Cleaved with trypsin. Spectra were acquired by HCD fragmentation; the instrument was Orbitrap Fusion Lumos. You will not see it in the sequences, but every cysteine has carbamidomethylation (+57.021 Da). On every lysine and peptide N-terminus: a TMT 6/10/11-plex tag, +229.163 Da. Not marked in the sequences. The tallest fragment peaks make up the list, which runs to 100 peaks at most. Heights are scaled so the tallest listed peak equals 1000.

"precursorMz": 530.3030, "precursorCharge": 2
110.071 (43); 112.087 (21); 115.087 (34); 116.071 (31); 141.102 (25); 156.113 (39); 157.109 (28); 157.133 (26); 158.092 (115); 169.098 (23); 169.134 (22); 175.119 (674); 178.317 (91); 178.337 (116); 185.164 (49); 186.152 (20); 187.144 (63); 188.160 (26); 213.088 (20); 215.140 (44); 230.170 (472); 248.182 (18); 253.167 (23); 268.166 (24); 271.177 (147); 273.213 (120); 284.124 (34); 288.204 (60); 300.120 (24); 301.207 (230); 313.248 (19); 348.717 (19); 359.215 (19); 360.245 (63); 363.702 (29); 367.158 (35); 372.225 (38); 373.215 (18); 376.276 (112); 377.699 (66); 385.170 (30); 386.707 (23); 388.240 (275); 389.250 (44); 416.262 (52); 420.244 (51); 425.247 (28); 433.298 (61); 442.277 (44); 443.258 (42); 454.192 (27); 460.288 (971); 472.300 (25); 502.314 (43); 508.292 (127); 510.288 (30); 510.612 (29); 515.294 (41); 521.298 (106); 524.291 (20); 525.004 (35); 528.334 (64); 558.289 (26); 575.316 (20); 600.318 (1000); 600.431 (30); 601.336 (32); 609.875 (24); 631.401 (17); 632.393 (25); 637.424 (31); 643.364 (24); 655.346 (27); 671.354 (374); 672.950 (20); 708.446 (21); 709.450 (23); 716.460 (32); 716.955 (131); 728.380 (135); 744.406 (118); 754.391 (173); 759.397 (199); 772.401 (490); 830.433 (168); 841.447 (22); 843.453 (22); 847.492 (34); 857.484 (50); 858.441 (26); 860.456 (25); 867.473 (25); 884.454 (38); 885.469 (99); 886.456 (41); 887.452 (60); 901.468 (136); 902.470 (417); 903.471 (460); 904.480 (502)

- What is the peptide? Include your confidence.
  1. ASPDATIR: near certain

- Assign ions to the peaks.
  y1: 175.119
y2: 288.204
y3: 389.250
y4: 460.288
y5: 575.316
y7: 759.397
b1: 301.207
b2: 388.240
b4: 600.318
b5: 671.354
b6: 772.401
y1-H2O: 157.109
y1-NH3: 158.092
y2-NH3: 271.177
y3-NH3: 372.225
y4-H2O: 442.277
y4-NH3: 443.258
y5-NH3: 558.289
y6-NH3: 655.346
b6-H2O: 754.391
b7-H2O: 867.473
a1: 273.213
a2: 360.245
a5: 643.364
a6: 744.406
precursor-H2O++: 521.298
int TI-CO: 187.144
int PD: 213.088
int TI: 215.140
int PDA: 284.124
int SPD: 300.120
int PDAT: 385.170
imm R-NH3: 112.087
tag ion: 230.170

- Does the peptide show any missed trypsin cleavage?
  None present.